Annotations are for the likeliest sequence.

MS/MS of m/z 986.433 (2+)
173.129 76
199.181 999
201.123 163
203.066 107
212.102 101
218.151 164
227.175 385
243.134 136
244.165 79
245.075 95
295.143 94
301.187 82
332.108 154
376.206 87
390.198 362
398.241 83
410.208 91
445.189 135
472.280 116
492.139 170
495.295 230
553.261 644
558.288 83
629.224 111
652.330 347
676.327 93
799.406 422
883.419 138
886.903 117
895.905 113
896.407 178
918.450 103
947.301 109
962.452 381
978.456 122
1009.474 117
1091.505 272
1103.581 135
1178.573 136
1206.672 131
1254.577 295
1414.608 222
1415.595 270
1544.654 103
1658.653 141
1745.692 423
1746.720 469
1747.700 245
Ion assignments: y2 (218.15) | y4 (390.20) | y5 (553.26) | y6 (652.33) | y7 (799.41) | y8 (962.45) | y9 (1091.51) | y10 (1254.58) | y11 (1414.61) | y13 (1658.65) | y14 (1745.69) | b2 (227.18) | b5 (558.29) | y2-NH3 (201.12) | a2 (199.18) | int SD (203.07) | int DE (245.08) | int SDE (332.11) | int YFV (410.21) | int SDEC[+57.0215] (492.14)
Ranking:
#1 IISDEC[+57.0215]YEYFVYGDAK - 0.90
Formula: C90H126N18O30S
Matched intensity: 60%
Protein match: Probable aspartate/prephenate aminotransferase (aspC, O67781)
Location: 201-216
Stretches of unproven order: D4-E5, G13-D14, A15-K16

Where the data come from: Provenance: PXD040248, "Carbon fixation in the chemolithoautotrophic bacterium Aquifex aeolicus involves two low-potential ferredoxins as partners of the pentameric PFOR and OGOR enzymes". The sample was sourced from Aquifex aeolicus. Sample details: strain: VF5; material: cells; medium: SME mineral medium with thiosulfate under H2/CO2; time: late exponential phase; extract: total protein extract (5% SDS), S-Trap digestion. The digesting enzyme was trypsin. The mass spectrometer used was Q Exactive, with HCD as the fragmentation method.